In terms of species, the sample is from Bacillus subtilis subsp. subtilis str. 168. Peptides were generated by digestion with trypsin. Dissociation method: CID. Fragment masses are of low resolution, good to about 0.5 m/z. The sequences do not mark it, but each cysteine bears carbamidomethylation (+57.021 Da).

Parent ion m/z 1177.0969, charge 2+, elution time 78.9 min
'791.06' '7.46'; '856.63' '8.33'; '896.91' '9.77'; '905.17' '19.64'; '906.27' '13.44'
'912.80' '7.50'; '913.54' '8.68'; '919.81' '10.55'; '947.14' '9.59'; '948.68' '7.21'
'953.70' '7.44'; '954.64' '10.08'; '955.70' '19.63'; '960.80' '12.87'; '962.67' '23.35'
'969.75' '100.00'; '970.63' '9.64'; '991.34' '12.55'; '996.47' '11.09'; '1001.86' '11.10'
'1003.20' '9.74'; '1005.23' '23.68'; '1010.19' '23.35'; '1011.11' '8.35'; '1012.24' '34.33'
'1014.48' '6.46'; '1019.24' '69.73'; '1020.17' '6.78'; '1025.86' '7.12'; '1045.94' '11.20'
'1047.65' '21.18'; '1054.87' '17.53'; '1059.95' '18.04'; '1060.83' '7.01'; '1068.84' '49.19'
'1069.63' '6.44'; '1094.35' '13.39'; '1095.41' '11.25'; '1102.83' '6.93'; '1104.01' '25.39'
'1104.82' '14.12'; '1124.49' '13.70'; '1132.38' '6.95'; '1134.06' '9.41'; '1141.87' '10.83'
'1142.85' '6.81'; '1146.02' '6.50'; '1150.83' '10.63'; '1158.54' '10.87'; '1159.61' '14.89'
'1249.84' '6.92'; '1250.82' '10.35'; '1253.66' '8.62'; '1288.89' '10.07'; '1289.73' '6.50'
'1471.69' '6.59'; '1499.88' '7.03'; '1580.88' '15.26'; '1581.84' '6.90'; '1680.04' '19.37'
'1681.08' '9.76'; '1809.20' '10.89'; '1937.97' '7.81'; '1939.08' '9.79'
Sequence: LLANTVIEDYRYEVEEVVAQ
Confidence: almost certain, 99%
Chemical formula: C105H165N25O36 | Calculated monoisotopic mass: 2352.1849 Da | Error: -2.4 ppm | Matched intensity: 41% | Taxon: Bacillus subtilis | Measured neutral mass: 2352.179 Da | Stretches of unproven order: L1-E8, Y10-R11, Y12-E13, A19-Q20
Fragment annotation: 1499.88 y12, 969.75 b9, 1288.89 b11 +YR, 1580.88 b13 +YE, 791.06 b13(2+), 1680.04 b14 +V, 1809.20 b15 +E, 905.17 b15(2+), 1937.97 b16 +E, 1019.24 b17(2+) +V, 1068.84 b18(2+) +V, 1047.65 y9-H2O, 970.63 b9 isotope, 1289.73 b11 isotope, 1581.84 b13 isotope, 1681.08 b14 isotope, 1939.08 b16 isotope